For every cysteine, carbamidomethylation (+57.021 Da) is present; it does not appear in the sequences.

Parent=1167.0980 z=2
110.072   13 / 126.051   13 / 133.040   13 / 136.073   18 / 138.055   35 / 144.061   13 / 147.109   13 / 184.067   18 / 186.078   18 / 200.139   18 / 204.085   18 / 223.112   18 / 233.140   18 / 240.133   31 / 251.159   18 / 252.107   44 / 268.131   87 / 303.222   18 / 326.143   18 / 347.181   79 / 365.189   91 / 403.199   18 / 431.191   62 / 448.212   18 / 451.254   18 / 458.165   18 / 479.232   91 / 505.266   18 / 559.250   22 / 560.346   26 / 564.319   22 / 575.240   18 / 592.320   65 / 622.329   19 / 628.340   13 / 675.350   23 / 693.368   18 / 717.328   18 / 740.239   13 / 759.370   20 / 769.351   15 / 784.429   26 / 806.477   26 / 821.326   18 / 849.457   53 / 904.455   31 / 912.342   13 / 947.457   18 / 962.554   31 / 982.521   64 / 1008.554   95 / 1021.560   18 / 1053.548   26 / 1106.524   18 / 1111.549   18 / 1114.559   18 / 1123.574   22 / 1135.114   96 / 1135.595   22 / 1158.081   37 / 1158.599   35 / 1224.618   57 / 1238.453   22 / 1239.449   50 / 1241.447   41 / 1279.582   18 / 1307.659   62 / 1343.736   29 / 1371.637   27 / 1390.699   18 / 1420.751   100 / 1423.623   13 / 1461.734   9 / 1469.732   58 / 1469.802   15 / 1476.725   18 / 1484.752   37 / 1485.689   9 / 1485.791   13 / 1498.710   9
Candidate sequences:
1) NLHNITGVLM(+15.99)TDSDFVSAVKR, near certain
Modified residues: oxidation on M10
Matched intensity: 42%
Bond coverage: 12 of 20
From protein: A-kinase anchoring protein 4 (AKAP4, A0A286ZWH7)
Residues: 395-415
Neutral mass: 2332.181 Da
Residues whose order the peaks leave open: N1-L2, G7-V8, S13-D14, F15-V16, S17-R21
Peak identities: y5 at 560.346, y7 at 806.477, y9 at 1008.554, y10 at 1123.574, y11 at 1224.618, y12 at 1371.637, y13 at 1484.752, y19^2 at 1053.548, b3 at 365.189, b4 at 479.232, b5 at 592.320, b6 at 693.368, b8 at 849.457, b9 at 962.554, y13-CH4SO at 1420.751, b3-H2O at 347.181, b6-H2O at 675.350, b12-H2O at 1307.659, a2 at 200.139, prec-H2O^2 at 1158.081, prec-NH3^2 at 1158.599, H immonium at 110.072

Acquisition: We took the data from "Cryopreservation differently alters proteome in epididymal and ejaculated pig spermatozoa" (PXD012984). This sample is of Sus scrofa domesticus origin. Conditions of this sample: material: spermatozoa. Protease for the digest: trypsin. Source instrument: TripleTOF 5600.